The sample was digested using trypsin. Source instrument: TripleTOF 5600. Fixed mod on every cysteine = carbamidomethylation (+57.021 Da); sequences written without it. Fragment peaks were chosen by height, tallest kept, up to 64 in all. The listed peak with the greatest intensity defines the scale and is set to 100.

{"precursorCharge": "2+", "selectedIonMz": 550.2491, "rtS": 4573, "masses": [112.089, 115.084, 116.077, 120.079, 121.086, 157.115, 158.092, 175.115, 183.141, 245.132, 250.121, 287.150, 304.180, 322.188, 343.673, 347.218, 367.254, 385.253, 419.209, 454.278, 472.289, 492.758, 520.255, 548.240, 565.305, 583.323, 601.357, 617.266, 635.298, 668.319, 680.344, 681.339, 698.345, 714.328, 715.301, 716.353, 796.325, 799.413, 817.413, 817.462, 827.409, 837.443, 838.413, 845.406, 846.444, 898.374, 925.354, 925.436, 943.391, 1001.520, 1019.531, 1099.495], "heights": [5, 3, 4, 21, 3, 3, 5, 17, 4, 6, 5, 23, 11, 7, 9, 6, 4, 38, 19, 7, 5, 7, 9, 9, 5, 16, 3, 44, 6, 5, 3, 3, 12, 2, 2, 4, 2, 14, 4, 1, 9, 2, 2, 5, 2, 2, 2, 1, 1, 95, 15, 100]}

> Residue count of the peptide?
Length: 8 residues.

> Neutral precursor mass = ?
1098.484 Da [(m/z − 1.00728) × 2].

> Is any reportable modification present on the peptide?
Yes. On the peptide: phosphorylation on S5.

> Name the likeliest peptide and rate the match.
FRDES[Phospho]PLR
Estimated confidence: high, 99%
Alternatives: nothing close

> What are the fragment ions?
175.115 -> y1, 385.253 -> y3, 796.325 -> y6, 304.180 -> b2, 419.209 -> b3, 548.240 -> b4, 158.092 -> y1-NH3, 454.278 -> y4-H3PO4, 583.323 -> y5-H3PO4, 698.345 -> y6-H3PO4, 287.150 -> b2-NH3, 617.266 -> b5-H3PO4, 714.328 -> b6-H3PO4, 827.409 -> b7-H3PO4, 1099.495 -> p, 120.079 -> imm F

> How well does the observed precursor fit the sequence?
-2.1 ppm, based on a calculated m/z of 550.2502.

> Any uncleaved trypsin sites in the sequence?
1, namely after R2.